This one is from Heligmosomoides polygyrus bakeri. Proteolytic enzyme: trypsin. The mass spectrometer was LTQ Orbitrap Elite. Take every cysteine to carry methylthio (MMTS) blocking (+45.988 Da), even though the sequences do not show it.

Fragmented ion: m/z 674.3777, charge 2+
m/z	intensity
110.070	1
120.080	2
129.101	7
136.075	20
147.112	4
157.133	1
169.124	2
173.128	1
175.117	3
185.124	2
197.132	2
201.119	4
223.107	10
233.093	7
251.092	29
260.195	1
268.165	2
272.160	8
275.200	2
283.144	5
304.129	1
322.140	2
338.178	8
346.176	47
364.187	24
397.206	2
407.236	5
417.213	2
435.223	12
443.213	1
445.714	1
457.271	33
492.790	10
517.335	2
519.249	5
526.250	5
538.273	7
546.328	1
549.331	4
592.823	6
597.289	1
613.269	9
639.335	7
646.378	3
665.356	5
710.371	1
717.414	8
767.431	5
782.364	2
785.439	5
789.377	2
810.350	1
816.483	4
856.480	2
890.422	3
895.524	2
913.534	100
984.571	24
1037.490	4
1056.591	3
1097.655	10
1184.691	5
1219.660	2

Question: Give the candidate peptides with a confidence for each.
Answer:
1. YSLAPVAEELKK, confident, 99%

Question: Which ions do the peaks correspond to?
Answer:
mz,ion
147.112,y1
517.335,y4
646.378,y5
717.414,y6
816.483,y7
913.534,y8
457.271,y8^2+
984.571,y9
492.790,y9^2+
1097.655,y10
549.331,y10^2+
1184.691,y11
364.187,b3
435.223,b4
129.101,y1-H2O
895.524,y8-H2O
233.093,b2-H2O
346.176,b3-H2O
417.213,b4-H2O
223.107,a2
268.165,internal-APV
272.160,internal-SLA
397.206,internal-PVAE
443.213,internal-AEEL
526.250,internal-PVAEE
639.335,internal-PVAEEL
136.075,imm. Y

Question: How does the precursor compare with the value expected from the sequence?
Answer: m/z (calc) = 674.3796; error = -2.8 ppm.

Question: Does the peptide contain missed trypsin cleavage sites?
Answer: 1, on the C-terminal side of K11.

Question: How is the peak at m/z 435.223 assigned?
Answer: You are looking at b4 at m/z 435.223, which corresponds to the first 4 residues (YSLA), charge 1+.

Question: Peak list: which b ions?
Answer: b3 and b4.